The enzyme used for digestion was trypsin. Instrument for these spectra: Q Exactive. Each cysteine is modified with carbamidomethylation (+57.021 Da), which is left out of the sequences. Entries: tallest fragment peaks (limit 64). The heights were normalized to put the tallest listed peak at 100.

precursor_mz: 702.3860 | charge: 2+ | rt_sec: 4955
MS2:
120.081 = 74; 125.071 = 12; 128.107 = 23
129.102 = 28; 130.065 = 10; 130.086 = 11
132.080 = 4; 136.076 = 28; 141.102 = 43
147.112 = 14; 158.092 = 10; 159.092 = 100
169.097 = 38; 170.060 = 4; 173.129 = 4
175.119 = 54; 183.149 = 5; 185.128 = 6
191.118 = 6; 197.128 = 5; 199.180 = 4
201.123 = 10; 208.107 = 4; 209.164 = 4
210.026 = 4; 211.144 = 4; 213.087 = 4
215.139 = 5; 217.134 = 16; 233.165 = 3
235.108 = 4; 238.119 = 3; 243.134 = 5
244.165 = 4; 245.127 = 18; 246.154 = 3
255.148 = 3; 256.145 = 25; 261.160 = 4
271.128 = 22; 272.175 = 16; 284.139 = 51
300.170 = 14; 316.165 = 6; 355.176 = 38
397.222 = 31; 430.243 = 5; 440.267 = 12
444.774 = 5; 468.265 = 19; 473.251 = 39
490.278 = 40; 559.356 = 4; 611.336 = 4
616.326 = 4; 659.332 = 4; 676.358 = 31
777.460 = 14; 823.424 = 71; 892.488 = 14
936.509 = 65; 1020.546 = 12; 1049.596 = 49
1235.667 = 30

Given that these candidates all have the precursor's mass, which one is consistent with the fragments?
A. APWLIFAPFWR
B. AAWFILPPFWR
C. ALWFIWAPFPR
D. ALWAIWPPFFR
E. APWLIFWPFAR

Option E.

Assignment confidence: 99%
Fragment ions: 120.081 immonium F; 141.102 a2; 158.092 y1-NH3; 159.092 immonium W; 169.097 b2; 175.119 y1; 217.134 internal PF-CO; 233.165 internal IF-CO; 245.127 internal PF; 246.154 y2; 256.145 internal PW-CO; 261.160 internal IF; 272.175 internal WL-CO; 284.139 internal PW; 300.170 internal WL; 316.165 internal PFA; 355.176 b3; 397.222 internal PWL; 440.267 a4; 468.265 b4; 473.251 y4-NH3; 490.278 y4; 659.332 y5-NH3; 676.358 y5; 823.424 y6; 936.509 y7; 1049.596 y8; 1235.667 y9